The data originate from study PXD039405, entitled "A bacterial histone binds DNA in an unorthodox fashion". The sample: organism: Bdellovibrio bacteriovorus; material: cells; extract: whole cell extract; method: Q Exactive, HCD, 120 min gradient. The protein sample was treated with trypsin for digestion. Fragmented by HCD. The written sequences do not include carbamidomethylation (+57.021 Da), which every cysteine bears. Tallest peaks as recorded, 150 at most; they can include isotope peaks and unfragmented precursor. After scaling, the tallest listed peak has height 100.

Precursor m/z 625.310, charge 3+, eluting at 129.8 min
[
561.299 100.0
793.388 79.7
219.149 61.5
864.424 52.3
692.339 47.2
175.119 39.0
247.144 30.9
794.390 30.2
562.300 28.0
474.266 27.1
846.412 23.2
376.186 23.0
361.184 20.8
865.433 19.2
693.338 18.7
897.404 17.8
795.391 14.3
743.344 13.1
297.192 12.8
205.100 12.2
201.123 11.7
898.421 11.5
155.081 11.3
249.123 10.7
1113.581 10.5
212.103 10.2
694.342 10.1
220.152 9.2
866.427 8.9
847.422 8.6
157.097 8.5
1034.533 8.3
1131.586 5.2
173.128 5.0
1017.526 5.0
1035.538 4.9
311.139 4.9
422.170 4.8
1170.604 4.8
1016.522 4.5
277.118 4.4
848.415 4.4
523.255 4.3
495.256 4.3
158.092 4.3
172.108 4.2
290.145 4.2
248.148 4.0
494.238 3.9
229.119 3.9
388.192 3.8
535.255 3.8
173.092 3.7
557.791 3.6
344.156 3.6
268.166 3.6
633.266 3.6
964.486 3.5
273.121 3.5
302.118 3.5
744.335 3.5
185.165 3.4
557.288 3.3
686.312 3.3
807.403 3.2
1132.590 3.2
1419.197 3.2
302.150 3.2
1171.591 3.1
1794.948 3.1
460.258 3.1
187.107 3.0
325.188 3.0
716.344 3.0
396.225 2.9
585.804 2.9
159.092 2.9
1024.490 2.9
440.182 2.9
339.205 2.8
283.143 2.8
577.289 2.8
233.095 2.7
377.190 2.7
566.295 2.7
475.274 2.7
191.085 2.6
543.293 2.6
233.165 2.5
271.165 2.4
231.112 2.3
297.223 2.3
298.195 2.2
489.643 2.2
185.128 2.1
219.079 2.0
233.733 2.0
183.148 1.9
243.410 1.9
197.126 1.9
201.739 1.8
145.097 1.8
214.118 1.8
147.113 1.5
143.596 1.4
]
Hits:
#1 FVEFYGPGLATMSLADR, 99%
Modified residues: none
Molecular formula: C86H128N20O25S
Calculated monoisotopic mass: 1872.9080 Da
Bond coverage: 14 of 16
Species: Bdellovibrio bacteriovorus
Ion assignments:
m/z 561.30: y5
m/z 793.39: y7
m/z 219.15: a2
m/z 864.42: y8
m/z 692.34: y6
m/z 175.12: y1
m/z 247.14: b2
m/z 794.39: y7 iso1
m/z 562.30: y5 iso1
m/z 474.27: y4
m/z 846.41: y8-18
m/z 376.19: b3
m/z 361.18: y3
m/z 865.43: y8 iso1
m/z 693.34: y6 iso1
m/z 795.39: y7 iso2
m/z 743.34: b6
m/z 205.10: int(TM-28)
m/z 201.12: int(SL)
m/z 155.08: int(GP)
m/z 249.12: int(EF-28)
m/z 1113.58: y11-18
m/z 212.10: int(GPG)
m/z 694.34: y6 iso2
m/z 220.15: a2 iso1
m/z 847.42: y8-18 iso1
m/z 1034.53: y10
m/z 1131.59: y11
m/z 173.13: int(SL-28)
m/z 1017.53: y10-18 iso1
m/z 1035.54: y10 iso1
m/z 311.14: int(FY)
m/z 422.17: int(EFY-18)
m/z 1170.60: y12-18
m/z 1016.52: y10-18
m/z 277.12: int(EF)
m/z 523.26: b4
m/z 158.09: y1-17
m/z 290.15: y2
m/z 248.15: b2 iso1
m/z 229.12: int(VE)
m/z 388.19: y7-18^2
m/z 173.09: int(AT)
m/z 557.79: y11-18^2 iso1
m/z 344.16: y3-17
m/z 268.17: int(PGL)
m/z 273.12: y2-17
m/z 557.29: y11-18^2
m/z 686.31: b5
m/z 1132.59: y11 iso1
m/z 325.19: int(GPGL)
m/z 585.80: y12-18^2
m/z 440.18: int(EFY)
m/z 339.21: int(PGLA)
m/z 283.14: int(FY-28)
m/z 233.10: int(TM)
m/z 377.19: b3 iso1
m/z 566.30: y11^2
m/z 475.27: y4 iso1
m/z 191.09: int(MS-28)
m/z 543.29: y5-18
m/z 185.13: int(LA)
m/z 219.08: int(MS)
m/z 145.10: int(AT-28)